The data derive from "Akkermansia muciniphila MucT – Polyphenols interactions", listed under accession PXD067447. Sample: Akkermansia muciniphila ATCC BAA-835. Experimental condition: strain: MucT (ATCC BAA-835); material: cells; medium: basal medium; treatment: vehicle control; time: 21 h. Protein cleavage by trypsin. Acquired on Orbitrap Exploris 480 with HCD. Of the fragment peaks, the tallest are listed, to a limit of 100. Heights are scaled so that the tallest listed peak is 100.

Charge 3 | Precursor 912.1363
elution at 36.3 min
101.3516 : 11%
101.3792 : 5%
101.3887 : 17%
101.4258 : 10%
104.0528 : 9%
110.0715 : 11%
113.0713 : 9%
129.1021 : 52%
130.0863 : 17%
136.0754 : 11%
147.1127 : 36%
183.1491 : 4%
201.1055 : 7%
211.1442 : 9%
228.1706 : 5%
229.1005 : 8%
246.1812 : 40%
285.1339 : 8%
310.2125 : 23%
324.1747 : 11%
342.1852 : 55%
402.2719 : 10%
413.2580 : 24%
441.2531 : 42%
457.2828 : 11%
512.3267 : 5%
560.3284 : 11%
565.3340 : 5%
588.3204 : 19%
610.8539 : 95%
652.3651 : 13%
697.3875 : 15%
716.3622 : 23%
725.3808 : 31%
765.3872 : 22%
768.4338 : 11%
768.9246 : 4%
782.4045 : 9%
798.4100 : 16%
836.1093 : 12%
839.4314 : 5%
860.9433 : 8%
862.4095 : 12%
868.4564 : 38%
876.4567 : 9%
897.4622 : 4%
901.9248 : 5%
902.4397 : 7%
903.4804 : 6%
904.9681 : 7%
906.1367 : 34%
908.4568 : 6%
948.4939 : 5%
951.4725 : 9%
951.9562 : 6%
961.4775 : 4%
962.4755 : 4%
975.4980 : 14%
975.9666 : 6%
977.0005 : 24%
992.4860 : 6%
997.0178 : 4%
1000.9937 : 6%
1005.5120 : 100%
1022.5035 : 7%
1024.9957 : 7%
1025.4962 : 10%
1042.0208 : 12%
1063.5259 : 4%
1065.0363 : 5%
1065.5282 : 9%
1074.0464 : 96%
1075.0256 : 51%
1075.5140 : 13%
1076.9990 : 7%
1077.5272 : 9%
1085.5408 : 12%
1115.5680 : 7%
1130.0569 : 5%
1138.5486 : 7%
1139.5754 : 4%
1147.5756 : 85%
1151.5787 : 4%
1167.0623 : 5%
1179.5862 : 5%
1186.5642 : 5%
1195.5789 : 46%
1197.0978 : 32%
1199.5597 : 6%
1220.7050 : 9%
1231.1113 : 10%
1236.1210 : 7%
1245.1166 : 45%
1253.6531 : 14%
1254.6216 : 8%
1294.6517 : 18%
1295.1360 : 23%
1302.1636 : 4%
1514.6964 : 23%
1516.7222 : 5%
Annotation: y1 (147.1127); y2 (246.1812); y4 (402.2719); y5 (565.3340); y6 (652.3651); y11 (1220.7050); y11^2 (610.8539); y14^2 (768.4338); y16^2 (876.4567); y17^2 (904.9681); y18^2 (948.4939); y19^2 (977.0005); y20^2 (1005.5120); y21^2 (1074.0464); y22^2 (1147.5756); y23^2 (1197.0978); y23^3 (798.4100); y24^2 (1253.6531); y24^3 (836.1093); y25^2 (1302.1636); y25^3 (868.4564); b2 (229.1005); b3 (342.1852); b4 (441.2531); b5 (588.3204); b6 (725.3808); b7 (782.4045); b8 (839.4314); b12 (1199.5597); b15 (1514.6964); b19^2 (992.4860); b20^2 (1042.0208); b21^2 (1085.5408); b22^2 (1167.0623); b23^2 (1195.5789); b24^2 (1245.1166); b25^2 (1294.6517); y1-H2O (129.1021); y1-NH3 (130.0863); y2-H2O (228.1706); y21-H2O^2 (1065.0363); y21-NH3^2 (1065.5282); b3-H2O (324.1747); b9-H2O (908.4568); b23-H2O^2 (1186.5642); b24-H2O^2 (1236.1210); a2 (201.1055); a4 (413.2580); a5 (560.3284); a6 (697.3875); prec-H2O^3 (906.1367); int PL-CO (183.1491); int PL (211.1442); int FH (285.1339); int PLV (310.2125); int PLVF (457.2828); imm(M) (104.0528); imm(H) (110.0715); imm(Y) (136.0754)
Leading candidate: MPLVFHGGSGSELSDIREAVSYGVVK
Match probability: 99%
Modified residues: none
Calculated monoisotopic mass: 2733.3796 Da
Precursor error: +2.7 ppm
Bond coverage: 19 of 25
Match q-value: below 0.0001
Source protein: Fructose-bisphosphate aldolase (Amuc_0721, B2UQ23)
Protein positions: 244-269
Taxon: Akkermansia muciniphila
Precursor neutral mass: 2733.387 Da
Residues the ladder does not order: S11-E12, L13-D15, I16-A19